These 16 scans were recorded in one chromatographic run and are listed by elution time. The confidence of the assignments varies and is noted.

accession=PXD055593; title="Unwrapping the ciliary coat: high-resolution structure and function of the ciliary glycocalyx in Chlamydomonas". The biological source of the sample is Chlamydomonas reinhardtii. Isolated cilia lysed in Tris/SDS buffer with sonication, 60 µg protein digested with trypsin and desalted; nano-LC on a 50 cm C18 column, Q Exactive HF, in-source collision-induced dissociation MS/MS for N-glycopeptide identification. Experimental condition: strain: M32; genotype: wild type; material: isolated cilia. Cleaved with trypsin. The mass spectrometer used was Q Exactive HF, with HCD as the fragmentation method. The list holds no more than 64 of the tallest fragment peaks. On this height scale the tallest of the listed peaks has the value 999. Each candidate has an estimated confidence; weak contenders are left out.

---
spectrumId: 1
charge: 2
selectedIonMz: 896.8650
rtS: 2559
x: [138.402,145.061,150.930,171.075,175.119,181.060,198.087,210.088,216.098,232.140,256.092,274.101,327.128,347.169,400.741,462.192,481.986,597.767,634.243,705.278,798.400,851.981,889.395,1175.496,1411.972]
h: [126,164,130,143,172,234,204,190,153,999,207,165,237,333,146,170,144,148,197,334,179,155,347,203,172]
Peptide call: ESGASGEGGGDALAGDDDGR (prob. 90%)
Backbone bonds with an ion: 9 of 19
Protein match: TmcB/TmcC TPR repeats domain-containing protein (CHLRE_01g004124v5, A0A2K3E4X8)
Protein positions: 2042-2061
What each peak is:
y2	232.14
y9	889.40
y7	705.28
y3	347.17
b4-H2O	327.13
b3-H2O	256.09
internal SGA-H2O	198.09
y13	1175.50
y6	634.24
y1	175.12
y4	462.19
b3	274.10
internal SG	145.06
internal SGA	216.10

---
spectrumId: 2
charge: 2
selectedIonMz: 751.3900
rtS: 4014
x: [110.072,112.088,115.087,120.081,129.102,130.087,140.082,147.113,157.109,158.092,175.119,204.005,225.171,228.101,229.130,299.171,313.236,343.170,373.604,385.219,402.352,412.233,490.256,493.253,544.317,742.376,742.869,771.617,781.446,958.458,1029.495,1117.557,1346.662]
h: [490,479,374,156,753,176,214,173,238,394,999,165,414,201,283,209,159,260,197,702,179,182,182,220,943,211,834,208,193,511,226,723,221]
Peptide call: RLDAAASASDALNAR (prob. 90%)
Backbone bonds with an ion: 4 of 14
Protein match: Uncharacterized protein (CHLRE_16g654800v5, A0A2K3CT47)
Protein positions: 2373-2387
What each peak is:
y1	175.12
y5	544.32
p-NH3^2+	742.87
y12	1117.56
b3	385.22
b10	958.46
immonium R-NH3	112.09
y1-NH3	158.09
y2-NH3	229.13
y3-NH3	343.17
y1-H2O	157.11
b11	1029.50
p-H2O^2+	742.38
internal ALN	299.17

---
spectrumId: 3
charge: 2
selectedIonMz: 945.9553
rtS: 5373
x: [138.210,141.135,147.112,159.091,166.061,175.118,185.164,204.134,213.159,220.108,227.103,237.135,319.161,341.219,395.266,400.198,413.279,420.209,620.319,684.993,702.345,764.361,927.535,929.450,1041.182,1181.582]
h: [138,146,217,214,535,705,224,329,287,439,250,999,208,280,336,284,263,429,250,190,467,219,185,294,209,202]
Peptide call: VHYETTGPEIWSATDGK (prob. 90%)
Backbone bonds with an ion: 7 of 16
What each peak is:
b2	237.14
y4	420.21
y2	204.13
b3	400.20
y7	764.36
y1	147.11
immonium W	159.09
y3	319.16

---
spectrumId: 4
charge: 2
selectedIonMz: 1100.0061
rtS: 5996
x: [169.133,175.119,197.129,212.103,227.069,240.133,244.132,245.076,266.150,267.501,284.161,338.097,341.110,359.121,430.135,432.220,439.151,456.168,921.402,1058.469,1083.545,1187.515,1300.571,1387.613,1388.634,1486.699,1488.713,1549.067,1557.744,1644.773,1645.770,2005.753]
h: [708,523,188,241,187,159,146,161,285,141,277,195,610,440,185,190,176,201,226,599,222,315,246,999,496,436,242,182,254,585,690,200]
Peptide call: EDNPVSAVSLEHSSWEQER (prob. 99%)
Backbone bonds with an ion: 13 of 18
Protein match: Uncharacterized protein (CHLRE_14g630200v5, A0A2K3CYM6)
Protein positions: 87-105
What each peak is:
y11	1387.61
internal PV-CO	169.13
y14 isotope	1645.77
b3-H2O	341.11
y8	1058.47
y14	1644.77
y1	175.12
b3	359.12
y12	1486.70
y9	1187.52
internal PVS-H2O	266.15
internal PVS	284.16
y13	1557.74
y10	1300.57
internal NP	212.10
y7	921.40
b4	456.17
y3	432.22
internal PV	197.13
b2-H2O	227.07
b4-NH3	439.15
b2	245.08

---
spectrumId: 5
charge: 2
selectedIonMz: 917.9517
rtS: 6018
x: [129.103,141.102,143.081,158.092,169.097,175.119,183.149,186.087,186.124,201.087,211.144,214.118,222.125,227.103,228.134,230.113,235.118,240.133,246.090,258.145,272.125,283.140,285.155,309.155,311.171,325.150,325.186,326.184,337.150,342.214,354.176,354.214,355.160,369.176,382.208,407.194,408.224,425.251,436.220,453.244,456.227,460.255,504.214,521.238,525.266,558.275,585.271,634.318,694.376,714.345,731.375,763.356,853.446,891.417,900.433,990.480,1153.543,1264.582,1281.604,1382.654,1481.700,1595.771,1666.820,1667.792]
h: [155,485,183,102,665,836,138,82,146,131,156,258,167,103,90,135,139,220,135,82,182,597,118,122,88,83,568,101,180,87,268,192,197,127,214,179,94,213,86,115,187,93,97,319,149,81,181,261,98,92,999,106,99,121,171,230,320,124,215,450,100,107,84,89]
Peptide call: APANVTQYVQESSGLDR (prob. 99%)
Backbone bonds with an ion: 12 of 16
Protein match: Uncharacterized protein (CHLRE_01g032150v5, A0A2K3E6T1)
Protein positions: 291-307
What each peak is:
y1	175.12
b2	169.10
internal PAN	283.14
a2	141.10
y12	1382.65
y10	1153.54
b4	354.18
y6	634.32
internal NV	214.12
y9	990.48
b3	240.13
y11	1281.60
internal PANV	382.21
a5	425.25
b4-NH3	337.15
b3-H2O	222.13
internal NV-CO	186.12
internal TQ	230.11
y11-NH3	1264.58
y8	891.42
internal ANV	285.16
b5	453.24
y14	1595.77
y7	763.36
y1-NH3	158.09
a4	326.18
y13	1481.70
y4	460.26
internal VQ	228.13
b5-NH3	436.22
y15	1666.82
internal AN	186.09
internal SGL	258.15

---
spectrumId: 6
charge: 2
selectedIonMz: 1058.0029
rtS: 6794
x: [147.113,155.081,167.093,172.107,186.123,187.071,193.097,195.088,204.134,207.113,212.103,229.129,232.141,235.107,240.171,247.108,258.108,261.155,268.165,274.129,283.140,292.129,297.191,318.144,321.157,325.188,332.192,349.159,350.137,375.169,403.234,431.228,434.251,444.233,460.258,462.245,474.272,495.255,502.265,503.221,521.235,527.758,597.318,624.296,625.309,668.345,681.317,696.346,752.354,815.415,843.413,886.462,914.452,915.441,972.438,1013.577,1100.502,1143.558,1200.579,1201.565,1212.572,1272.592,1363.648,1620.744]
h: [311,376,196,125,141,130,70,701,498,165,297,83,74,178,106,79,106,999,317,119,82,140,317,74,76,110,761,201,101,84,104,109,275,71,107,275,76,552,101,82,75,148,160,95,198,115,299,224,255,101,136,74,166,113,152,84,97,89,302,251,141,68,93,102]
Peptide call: HGPGLYAFATGAGYAGEYAGGK (prob. 99%)
Backbone bonds with an ion: 18 of 21
Protein match: Flagellar radial spoke protein 1 (RSP1, Q27YU0)
Protein positions: 587-608
What each peak is:
y3	261.16
y4	332.19
b2	195.09
y5	495.26
y2	204.13
internal GP	155.08
internal PGL	268.17
y1	147.11
b13	1200.58
y7	681.32
internal GPG	212.10
a5	434.25
b5	462.25
y8	752.35
b7	696.35
b4	349.16
b6	625.31
a2	167.09
internal YA	235.11
b9	914.45
internal YA-CO	207.11
a6	597.32
y10	972.44
b11-H2O^2+	527.76
y2-H2O	186.12
internal AGY	292.13
b8	843.41
internal GE	187.07
b3-H2O	274.13
internal GPGL	325.19
internal PGLY	431.23
internal AGE	258.11
b17	1620.74
internal PGLYA	502.27
internal GEY	350.14
a8	815.42
y12	1100.50
y6	624.30
b14	1363.65
b12	1143.56
a9	886.46
b5-H2O	444.23
y14	1272.59

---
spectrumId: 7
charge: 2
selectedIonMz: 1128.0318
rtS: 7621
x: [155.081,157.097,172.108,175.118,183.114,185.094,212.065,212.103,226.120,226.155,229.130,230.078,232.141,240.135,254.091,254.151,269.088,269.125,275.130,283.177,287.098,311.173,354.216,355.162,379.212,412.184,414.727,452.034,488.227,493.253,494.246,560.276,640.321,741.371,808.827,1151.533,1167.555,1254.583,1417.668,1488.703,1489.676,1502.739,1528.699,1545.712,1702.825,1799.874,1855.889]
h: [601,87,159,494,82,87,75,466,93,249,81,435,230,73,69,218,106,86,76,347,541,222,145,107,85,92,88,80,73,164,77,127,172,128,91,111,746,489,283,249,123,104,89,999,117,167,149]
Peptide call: DNGLGPGVGAYSPNTNTFNFGR (prob. 99%)
Backbone bonds with an ion: 14 of 21
Protein match: Uncharacterized protein (CHLRE_08g358561v5, A0A2K3DGA2)
Protein positions: 99-120
What each peak is:
y14	1545.71
y10	1167.56
internal GP	155.08
b3	287.10
y1	175.12
y11	1254.58
internal PN	212.10
b2	230.08
y12	1417.67
y13	1488.70
y2	232.14
internal GPGV	311.17
internal PGV	254.15
y5	640.32
y4	493.25
y18	1855.89
y6	741.37
b3-H2O	269.09
y14-NH3	1528.70
internal GV	157.10
internal SP	185.09
y3	379.21
b2-H2O	212.07

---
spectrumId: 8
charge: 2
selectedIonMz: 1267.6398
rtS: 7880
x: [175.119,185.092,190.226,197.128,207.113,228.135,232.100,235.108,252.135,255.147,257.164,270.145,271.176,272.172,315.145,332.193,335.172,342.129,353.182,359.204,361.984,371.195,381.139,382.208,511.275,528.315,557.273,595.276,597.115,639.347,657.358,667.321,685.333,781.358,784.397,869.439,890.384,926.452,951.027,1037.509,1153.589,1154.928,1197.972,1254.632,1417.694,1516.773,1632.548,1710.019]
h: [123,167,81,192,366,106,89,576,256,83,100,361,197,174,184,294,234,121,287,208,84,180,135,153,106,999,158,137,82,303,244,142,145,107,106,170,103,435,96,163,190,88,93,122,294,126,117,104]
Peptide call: YAVPATTWQVYTVQGPDEPVGQK (prob. 90%)
Backbone bonds with an ion: 10 of 22
Protein match: MIR domain-containing protein (CHLRE_16g665450v5, A0A2K3CTW4)
Protein positions: 484-506
What each peak is:
y5	528.32
b2	235.11
y9	926.45
a2	207.11
internal PAT	270.15
y6-H2O	639.35
y13	1417.69
y3	332.19
internal PAT-H2O	252.14
y6	657.36
internal VP	197.13
y11	1153.59
internal WQ	315.15
internal PATT	371.20
y8	869.44
internal PATTW	557.27
internal VQGP	382.21
internal PATTWQ	685.33
internal PDEPVG	595.28
y14	1516.77
y12	1254.63
internal PDE	342.13
internal QV	228.14
y2-H2O	257.16

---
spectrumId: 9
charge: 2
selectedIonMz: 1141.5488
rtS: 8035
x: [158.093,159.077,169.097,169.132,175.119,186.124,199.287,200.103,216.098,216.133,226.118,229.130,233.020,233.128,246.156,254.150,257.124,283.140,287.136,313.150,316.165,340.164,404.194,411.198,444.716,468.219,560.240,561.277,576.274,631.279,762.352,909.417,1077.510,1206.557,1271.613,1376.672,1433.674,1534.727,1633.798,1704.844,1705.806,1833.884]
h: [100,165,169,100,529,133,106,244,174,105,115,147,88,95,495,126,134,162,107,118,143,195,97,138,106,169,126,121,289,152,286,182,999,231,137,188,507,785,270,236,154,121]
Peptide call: YGTGAGAAVTGGLEPAFWSGGEAR (prob. 99%)
Backbone bonds with an ion: 12 of 23
Protein match: EF-hand domain-containing protein (CHLRE_09g399215v5, A0A2K3DEV8)
Protein positions: 312-335
What each peak is:
y10	1077.51
y15	1534.73
y1	175.12
y14	1433.67
y2	246.16
y6	576.27
y7	762.35
y16	1633.80
internal AGA	200.10
y17	1704.84
y11	1206.56
y13	1376.67
y8	909.42
internal GTG	216.10
internal PA	169.10
internal GT	159.08
b8-H2O	631.28
y2-NH3	229.13
internal PAF	316.17
internal GAGA	257.12
b7-H2O	560.24
internal GTGA	287.14
y1-NH3	158.09

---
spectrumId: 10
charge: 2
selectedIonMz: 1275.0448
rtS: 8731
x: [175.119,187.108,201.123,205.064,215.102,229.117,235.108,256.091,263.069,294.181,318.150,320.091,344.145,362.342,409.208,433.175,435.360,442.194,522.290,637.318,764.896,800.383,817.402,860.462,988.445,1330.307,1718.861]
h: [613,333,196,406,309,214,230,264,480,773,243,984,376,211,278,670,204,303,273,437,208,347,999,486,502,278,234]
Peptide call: IGM[Oxidation]DVASSEFYTEDGMYDLDFK (prob. 90%)
Backbone bonds with an ion: 8 of 21
What each peak is:
internal GM[Oxidation]D	320.09
y2	294.18
b4	433.18
y8	988.45
y5	637.32
internal DLD	344.15
y6	800.38
y3	409.21
y4	522.29
b3	318.15

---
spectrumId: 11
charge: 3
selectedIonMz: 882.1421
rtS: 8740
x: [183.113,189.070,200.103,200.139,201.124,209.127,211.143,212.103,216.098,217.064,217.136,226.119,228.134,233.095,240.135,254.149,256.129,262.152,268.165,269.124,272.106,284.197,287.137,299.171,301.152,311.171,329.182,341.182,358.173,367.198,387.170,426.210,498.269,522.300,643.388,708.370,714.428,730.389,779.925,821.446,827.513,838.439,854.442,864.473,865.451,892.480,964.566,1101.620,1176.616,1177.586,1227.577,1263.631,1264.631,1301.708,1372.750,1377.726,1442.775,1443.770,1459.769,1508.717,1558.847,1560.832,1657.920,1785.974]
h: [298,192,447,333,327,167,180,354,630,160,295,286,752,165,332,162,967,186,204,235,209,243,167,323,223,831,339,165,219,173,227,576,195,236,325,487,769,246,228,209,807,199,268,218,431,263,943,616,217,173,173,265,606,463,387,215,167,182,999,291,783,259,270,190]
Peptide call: AVLNTMGTAQVVSAAEHHLAGAGALVR (prob. 90%)
Backbone bonds with an ion: 12 of 26
Protein match: Uncharacterized protein (CHLRE_11g468850v5, A0A2K3D882)
Protein positions: 40-66
What each peak is:
y15	1459.77
y10	964.57
internal LNT-H2O	311.17
y9	827.51
y16	1558.85
y8	714.43
y11	1101.62
y13	1301.71
internal AGA	200.10
y14	1372.75
internal LNT	329.18
y7	643.39
internal AQV	299.17
y17	1657.92
y15^2+	730.39
b3	284.20
y16^2+	779.93
internal TAQ	301.15
internal GTAQ	358.17
y18	1785.97
y15-NH3 isotope	1443.77
b25-NH3^2+	1177.59
y15-NH3	1442.78

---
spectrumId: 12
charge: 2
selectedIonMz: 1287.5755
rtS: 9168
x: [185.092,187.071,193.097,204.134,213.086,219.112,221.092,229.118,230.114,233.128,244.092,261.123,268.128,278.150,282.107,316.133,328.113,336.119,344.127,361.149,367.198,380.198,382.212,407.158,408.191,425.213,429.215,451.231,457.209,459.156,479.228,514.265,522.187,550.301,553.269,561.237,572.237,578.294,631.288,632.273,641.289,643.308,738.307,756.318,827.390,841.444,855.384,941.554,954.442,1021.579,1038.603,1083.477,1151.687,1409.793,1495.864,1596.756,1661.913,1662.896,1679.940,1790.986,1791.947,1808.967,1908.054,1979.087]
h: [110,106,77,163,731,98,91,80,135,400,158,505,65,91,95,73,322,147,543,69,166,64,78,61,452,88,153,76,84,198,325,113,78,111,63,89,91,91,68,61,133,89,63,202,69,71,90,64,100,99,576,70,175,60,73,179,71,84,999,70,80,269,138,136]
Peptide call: DAGYDPDMIPGINSGDDVVEFYGK (prob. 90%)
Backbone bonds with an ion: 10 of 23
Protein match: AAA+ ATPase domain-containing protein (CHLRE_16g685450v5, A0A2K3CUR8)
Protein positions: 149-172
What each peak is:
y15	1596.76
y3	367.20
y2	204.13
b3	244.09
y4	514.27
b2	187.07
y5	643.31
b5	522.19
y7	841.44
b4	407.16
Looks chimeric with: STPYFAVEPSSGTVLPGGNVQVLVR, charge 2, m/z 1287.69; its peaks: y9 941.55, y10 1038.60, y11 1151.69, y15 1495.86, y17 1679.94, y19 1908.05, y20 1979.09

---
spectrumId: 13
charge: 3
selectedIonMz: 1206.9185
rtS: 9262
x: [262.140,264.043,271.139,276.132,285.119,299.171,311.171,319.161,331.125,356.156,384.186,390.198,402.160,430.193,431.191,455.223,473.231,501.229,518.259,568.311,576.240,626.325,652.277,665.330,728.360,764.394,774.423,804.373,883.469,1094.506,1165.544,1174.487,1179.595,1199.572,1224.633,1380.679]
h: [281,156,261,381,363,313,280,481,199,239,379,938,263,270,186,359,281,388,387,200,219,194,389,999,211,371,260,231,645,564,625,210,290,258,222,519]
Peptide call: GSGTVALSASGAC[Carbamidomethyl]SLSSSGSTTLTVTLASDQVFQAGDK (prob. 60%) or none of these (prob. 40%)
What each peak is:
y6	665.33
y4	390.20
y11	1165.54
y10	1094.51
y3	319.16
y5-NH3	501.23
y5	518.26
internal FQ	276.13
b5-H2O	384.19
y7	764.39
b4-H2O	285.12
b6-H2O	455.22
y2	262.14
b6	473.23
internal SDQV	430.19
internal ASDQ	402.16
b7-H2O	568.31
internal SDQ	331.13

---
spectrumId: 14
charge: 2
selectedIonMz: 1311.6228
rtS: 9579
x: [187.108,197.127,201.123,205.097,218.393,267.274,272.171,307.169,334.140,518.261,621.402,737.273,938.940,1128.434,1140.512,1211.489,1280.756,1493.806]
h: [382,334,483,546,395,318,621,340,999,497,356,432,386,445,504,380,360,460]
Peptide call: GFELAIVPSPNQDNPLMDGYTTDK (prob. 60%) or none of these (prob. 40%)
What each peak is:
b3	334.14
b2	205.10
y10	1140.51
b5	518.26

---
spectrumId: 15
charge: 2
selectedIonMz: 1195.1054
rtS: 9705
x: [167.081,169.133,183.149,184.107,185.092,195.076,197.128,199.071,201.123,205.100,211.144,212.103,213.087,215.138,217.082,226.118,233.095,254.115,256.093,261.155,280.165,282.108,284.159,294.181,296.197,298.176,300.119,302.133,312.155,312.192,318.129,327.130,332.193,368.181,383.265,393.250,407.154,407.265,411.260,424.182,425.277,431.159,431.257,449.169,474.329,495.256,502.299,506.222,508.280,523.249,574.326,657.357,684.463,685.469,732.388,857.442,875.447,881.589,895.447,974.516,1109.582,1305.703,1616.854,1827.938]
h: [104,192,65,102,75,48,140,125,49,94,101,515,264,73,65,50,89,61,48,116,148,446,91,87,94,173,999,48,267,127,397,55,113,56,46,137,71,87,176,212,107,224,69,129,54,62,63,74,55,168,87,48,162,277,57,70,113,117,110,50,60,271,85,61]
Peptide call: DTTMLPNPDVPVTIYTEAVANK (prob. 99%)
Backbone bonds with an ion: 13 of 21
Protein match: Uncharacterized protein (CHLRE_02g095149v5, A0A2K3E1X6)
Protein positions: 209-230
What each peak is:
b3-H2O	300.12
b3	318.13
y12	1305.70
internal PDV	312.16
b4-H2O	431.16
internal PNPD	424.18
internal PVTI	411.26
internal PVT	298.18
internal PNPDV	523.25
internal PVT-H2O	280.17
b4	449.17
b2-H2O	199.07
y2	261.16
y3	332.19
y8	895.45
internal VPV	296.20
internal PVTIY	574.33
y15	1616.85
y16-NH3^2+	857.44
y4	431.26
b2	217.08
y5	502.30
y17	1827.94
y10	1109.58
y7	732.39
internal NPD	327.13
internal PDVPV	508.28
internal TEA	302.13

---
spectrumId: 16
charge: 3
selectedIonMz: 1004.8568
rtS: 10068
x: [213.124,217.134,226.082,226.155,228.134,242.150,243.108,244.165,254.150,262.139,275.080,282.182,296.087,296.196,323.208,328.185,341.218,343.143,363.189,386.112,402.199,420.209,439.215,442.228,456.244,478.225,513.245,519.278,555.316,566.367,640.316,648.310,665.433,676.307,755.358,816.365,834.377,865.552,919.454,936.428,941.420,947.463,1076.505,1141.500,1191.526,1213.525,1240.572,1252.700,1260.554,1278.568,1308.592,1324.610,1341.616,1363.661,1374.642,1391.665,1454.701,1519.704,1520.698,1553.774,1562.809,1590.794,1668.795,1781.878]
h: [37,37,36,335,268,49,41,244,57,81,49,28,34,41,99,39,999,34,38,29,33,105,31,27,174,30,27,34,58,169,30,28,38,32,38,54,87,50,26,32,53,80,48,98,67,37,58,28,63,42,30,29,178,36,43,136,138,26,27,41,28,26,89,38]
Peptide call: AAVPPFNGYGTIEDSLQNC[Carbamidomethyl]LSLVPKPPK (prob. 90%)
Backbone bonds with an ion: 8 of 27
Protein match: RIB72 protein (CHLRE_02g091700v5, Q8LKK4)
Protein positions: 405-432
What each peak is:
y3	341.22
y2-H2O	226.16
y2	244.17
y5	566.37
y3-H2O	323.21
y8	865.55
b3	242.15
y6	665.43
internal PPFNGY	676.31
y11	1252.70
b15 isotope	1520.70
internal PPFNG	513.25
b15	1519.70